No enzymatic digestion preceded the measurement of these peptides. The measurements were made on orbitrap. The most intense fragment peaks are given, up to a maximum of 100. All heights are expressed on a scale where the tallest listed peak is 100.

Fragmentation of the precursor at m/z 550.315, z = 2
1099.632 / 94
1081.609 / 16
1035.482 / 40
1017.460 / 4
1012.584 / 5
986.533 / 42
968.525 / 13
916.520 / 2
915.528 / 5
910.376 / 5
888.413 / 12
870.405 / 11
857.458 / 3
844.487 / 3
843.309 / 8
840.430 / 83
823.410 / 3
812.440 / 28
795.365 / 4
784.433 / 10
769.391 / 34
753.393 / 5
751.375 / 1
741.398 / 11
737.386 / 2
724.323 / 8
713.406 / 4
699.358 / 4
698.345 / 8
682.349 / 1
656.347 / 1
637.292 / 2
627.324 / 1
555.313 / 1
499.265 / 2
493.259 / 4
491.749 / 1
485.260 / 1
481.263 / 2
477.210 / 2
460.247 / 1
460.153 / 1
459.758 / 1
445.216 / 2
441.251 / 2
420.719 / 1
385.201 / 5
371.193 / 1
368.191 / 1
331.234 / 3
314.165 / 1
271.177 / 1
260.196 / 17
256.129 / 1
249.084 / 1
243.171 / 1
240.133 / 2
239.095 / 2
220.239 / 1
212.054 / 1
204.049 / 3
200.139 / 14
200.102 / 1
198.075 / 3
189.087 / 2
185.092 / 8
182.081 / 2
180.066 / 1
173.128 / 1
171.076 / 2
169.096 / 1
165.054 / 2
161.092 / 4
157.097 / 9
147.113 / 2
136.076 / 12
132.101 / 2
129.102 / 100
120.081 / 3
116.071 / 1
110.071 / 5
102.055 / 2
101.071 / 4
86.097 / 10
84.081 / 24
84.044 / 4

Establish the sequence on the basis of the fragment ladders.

The precursor's neutral mass is 1098.615 Da, given m/z 550.315 and charge 2+.

y series, reading in from the C-terminus, initial value water plus a proton (19.018):
y1 132.101: +113.083 = L/I
y2 260.196: +128.095 = K
y3 331.234: +71.038 = A
y? 844.487: +513.253 = a gap, left open
y? 915.528: +71.041 = A
y? 1012.584: +97.056 = P
From the last y ion up to MH+: 87.04 = S

From the N-terminus, the b series, with one proton (1.007) as its origin:
b2 185.092: +184.085 = perhaps P + S (order unknown)
b3 256.129: +71.037 = A
b5 499.265: +243.136 = perhaps D + K, or R + S (order unknown)
b6 627.324: +128.059 = Q
b8 769.391: +142.067 = possibly A + A
b9 840.430: +71.039 = A
b10 968.525: +128.095 = K
Interval from the last b ion to the full peptide (MH+ less H2O): 113.09 = L/I

What the steps support is SPA[gap 243.136]Q[gap 142.067]AKL; they leave the rest open. I and L are not distinguished.

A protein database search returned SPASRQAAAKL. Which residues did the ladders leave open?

243.136: SR, 243.133 by calculation
142.067: AA, 142.074 by calculation
Total: 1098.615 Da calculated, 1098.615 Da from the precursor.

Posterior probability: 99%
Ions assigned: [(84.044, "Imm-Q-NH3"), (84.081, "Imm-K-NH3"), (86.097, "Imm-L/I"), (101.071, "Imm-Q"), (132.101, "y1"), (157.097, "a2"), (185.092, "b2"), (243.171, "y2-NH3"), (256.129, "b3"), (260.196, "y2"), (271.177, "int. AAK"), (314.165, "b6++"), (331.234, "y3"), (385.201, "b8++"), (420.719, "b9++"), (499.265, "b5"), (627.324, "b6"), (741.398, "a8"), (751.375, "b8-H2O"), (769.391, "b8"), (812.440, "a9"), (823.410, "b9-NH3"), (840.430, "b9"), (844.487, "y8"), (915.528, "y9"), (968.525, "b10"), (1012.584, "y10")]